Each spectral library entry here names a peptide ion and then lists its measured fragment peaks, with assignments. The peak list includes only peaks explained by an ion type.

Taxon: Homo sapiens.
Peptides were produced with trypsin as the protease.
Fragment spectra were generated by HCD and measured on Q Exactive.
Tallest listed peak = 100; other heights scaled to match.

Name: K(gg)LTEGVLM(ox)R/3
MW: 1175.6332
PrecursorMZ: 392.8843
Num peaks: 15
102.056 33 immonium E
175.119 58 y1
186.124 17 y3-CH4SO 2+
218.123 20 y3 2+
258.157 33 y2-CH4SO
322.155 45 y2
328.235 18 a2
356.230 24 b2
371.241 100 y3-CH4SO
435.239 85 y3
439.266 12 b3-H2O
527.332 42 y5-CH4SO
591.331 22 y5
643.344 16 b5
656.374 15 y6-CH4SO
Estimated probability: 99%

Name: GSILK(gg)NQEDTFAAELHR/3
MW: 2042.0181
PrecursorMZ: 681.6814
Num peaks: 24
101.072 11 immonium Q
102.056 18 immonium E
110.072 28 immonium H
120.081 97 immonium F
145.061 11 b2
175.119 67 y1
217.082 12 DT internal
240.135 96 b3-H2O
243.109 17 NQ internal
258.145 54 b3
312.178 27 y2
313.175 15 y5 2+
348.694 12 y6 2+
356.230 16 LK(gg) internal
425.263 54 y3
554.306 42 y4
613.373 13 b5
625.344 91 y5
696.381 100 y6
836.909 18 y13 2+
843.451 38 y7
944.501 20 y8
1059.523 21 y9
1188.567 14 y10
Estimated probability: 99%

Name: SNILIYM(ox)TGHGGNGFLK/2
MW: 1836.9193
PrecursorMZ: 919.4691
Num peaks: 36
120.081 4 immonium F
129.103 8 y1-H2O
130.087 7 y1-NH3
136.076 3 immonium Y
147.113 11 y1
185.056 4 b2-NH3
199.181 6 IL-CO internal
202.083 95 b2
227.176 9 IL internal
228.134 3 NI internal
260.197 9 y2
287.172 15 a3
315.167 100 b3
341.219 3 NIL internal
400.256 7 a4
410.240 5 b4-H2O
411.223 5 b4-NH3
428.252 38 b4
464.287 3 y4
524.309 3 b5-NH3
541.336 7 b5
617.306 5 y12-CH4SO 2+
635.353 4 y6
649.305 6 y12 2+
692.375 16 y7
705.847 4 y13 2+
762.390 3 y14 2+
829.435 7 y8
886.456 8 y9
987.504 10 y10
1070.542 8 y11-CH4SO
1134.542 5 y11
1233.604 17 y12-CH4SO
1297.604 10 y12
1346.689 5 y13-CH4SO
1410.686 4 y13
Estimated probability: 99%

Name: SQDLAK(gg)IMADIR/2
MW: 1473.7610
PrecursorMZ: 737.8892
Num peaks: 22
101.072 8 immonium Q
175.119 28 y1
199.072 5 b2-NH3
201.124 10 DL-CO internal
216.098 31 b2
229.119 8 DL internal
288.204 100 y2
314.099 10 b3-NH3
331.126 54 b3
356.230 4 K(gg)I internal
403.231 7 y3
416.215 5 a4
427.268 5 LAK(gg) internal
444.211 7 b4
474.269 10 y4
515.248 6 b5
605.309 24 y5
718.395 30 y6
960.532 22 y7
1031.570 24 y8
1144.655 7 y9
1259.681 9 y10
Estimated probability: 99%